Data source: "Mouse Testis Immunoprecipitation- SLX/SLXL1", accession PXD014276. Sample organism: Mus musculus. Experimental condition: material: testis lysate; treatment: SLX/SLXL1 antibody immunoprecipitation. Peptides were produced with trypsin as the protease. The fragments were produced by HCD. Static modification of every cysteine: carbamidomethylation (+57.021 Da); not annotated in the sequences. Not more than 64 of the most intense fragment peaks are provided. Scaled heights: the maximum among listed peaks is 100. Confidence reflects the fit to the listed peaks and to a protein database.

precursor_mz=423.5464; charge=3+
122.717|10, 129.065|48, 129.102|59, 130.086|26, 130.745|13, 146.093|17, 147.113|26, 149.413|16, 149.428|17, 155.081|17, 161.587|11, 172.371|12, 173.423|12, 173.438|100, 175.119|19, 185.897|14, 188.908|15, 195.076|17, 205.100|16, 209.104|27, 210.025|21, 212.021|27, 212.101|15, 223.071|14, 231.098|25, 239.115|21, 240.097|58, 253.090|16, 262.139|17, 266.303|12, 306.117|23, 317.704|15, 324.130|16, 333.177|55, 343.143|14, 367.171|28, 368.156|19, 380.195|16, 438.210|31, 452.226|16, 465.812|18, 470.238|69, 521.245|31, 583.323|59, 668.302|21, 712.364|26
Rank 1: QQQATEIHADK
Confidence: confident, 99%
Lower-ranked matches: none in contention
Mass error: +1.3 ppm
Explained intensity: 52%
Bond coverage: 6 of 10
Protein: Tubulin polyglutamylase TTLL5 (Ttll5, Q8CHB8)
Taxon: Mus musculus
Neutral mass: 1267.617 Da
Peak annotations: 147.113 = y1 | 262.139 = y2 | 333.177 = y3 | 470.238 = y4 | 583.323 = y5 | 712.364 = y6 | 129.102 = y1-H2O | 130.086 = y1-NH3 | 452.226 = y4-H2O | 239.115 = b2-H2O | 240.097 = b2-NH3 | 367.171 = b3-H2O | 368.156 = b3-NH3 | 438.210 = b4-H2O | 668.302 = b6-H2O | 209.104 = int(HA) | 231.098 = int(TE) | 324.130 = int(HAD) | 380.195 = int(EIH)